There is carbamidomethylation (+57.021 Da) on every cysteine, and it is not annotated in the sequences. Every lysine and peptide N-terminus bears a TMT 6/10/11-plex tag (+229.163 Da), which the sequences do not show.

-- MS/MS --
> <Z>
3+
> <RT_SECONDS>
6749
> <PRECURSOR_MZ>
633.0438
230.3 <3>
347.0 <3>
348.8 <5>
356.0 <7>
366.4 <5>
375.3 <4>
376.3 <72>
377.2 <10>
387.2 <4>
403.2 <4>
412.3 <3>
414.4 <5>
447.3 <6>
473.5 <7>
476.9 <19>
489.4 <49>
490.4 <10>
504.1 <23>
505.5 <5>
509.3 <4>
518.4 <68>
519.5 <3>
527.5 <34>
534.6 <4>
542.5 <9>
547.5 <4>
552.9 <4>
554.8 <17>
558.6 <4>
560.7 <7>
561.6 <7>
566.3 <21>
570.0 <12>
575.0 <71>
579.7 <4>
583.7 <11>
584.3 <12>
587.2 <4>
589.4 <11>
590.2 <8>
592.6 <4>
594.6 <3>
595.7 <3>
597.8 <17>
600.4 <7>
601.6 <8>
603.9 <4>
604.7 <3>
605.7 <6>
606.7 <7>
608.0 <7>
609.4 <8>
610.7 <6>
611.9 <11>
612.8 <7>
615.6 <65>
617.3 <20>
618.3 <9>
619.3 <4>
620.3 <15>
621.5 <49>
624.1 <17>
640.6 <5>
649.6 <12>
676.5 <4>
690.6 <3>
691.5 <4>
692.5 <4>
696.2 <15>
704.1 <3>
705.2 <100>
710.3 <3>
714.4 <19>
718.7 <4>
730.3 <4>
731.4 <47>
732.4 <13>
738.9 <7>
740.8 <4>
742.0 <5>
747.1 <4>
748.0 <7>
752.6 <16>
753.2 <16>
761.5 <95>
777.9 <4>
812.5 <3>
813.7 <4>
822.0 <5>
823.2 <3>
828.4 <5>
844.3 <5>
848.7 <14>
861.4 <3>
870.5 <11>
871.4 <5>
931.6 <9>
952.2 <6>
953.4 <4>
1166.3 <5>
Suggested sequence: IHETIETINQLK
Est. probability: 0.99
Runners-up: none found
Modified residues: only the fixed ones
Theoretical neutral mass: 1896.1086 Da
Explained intensity: 51%
Taxon: Homo sapiens
Stretches of unproven order: H2-E3, I5-E6
Labelled peaks: y1 (376.3), y2 (489.4), y3 (617.3), y4 (731.4), y11(2+) (777.9), b3 (609.4), b4 (710.3), b6(2+) (476.9), b7(2+) (527.5), b8(2+) (583.7), b10(2+) (705.2), b11(2+) (761.5), y4-17 (714.4), b7-18(2+) (518.4), b8-18(2+) (575.0), b11-18(2+) (752.6), y1 13C (377.2), y2 13C (490.4), y3 13C (618.3), y4 13C (732.4)

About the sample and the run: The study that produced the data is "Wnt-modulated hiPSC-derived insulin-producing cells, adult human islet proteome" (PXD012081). Sample species: Homo sapiens. The sample: run type: fraction series; material: hiPSC-derived pancreatic endocrine cells and adult pancreatic islets (mixed in TMT pool); extract: basic pH reversed-phase peptide fraction. Enzyme: trypsin. Instrument: Orbitrap Fusion (fragmentation by CID). MS2 resolution: low (0.5 m/z tolerance).